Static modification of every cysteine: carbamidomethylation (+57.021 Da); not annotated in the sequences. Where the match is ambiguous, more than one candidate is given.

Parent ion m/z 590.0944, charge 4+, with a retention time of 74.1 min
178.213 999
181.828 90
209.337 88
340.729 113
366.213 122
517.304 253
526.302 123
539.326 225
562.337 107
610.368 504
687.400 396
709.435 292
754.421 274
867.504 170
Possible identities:
  STIKFQMKKVLCLAVAVGHVK (60%)
Observed mass: 2356.348 Da
Peak assignments:
610.37  y6
709.44  y7
539.33  y5
366.21  y3-NH3

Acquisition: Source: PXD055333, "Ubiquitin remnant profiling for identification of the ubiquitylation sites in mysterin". Sampled organism(s): Homo sapiens. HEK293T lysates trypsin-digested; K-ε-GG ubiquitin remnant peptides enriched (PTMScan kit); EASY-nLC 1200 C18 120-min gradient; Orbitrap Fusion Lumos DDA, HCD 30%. Conditions of this sample: strain: HEK293T; material: cells; genotype: mysterin RING finger and RZ finger mutant (H4014N/H4509A) overexpression; extract: K-ε-GG ubiquitin remnant peptide enrichment. Proteins were proteolysed with trypsin. Instrument = Orbitrap Fusion Lumos; fragmentation = HCD.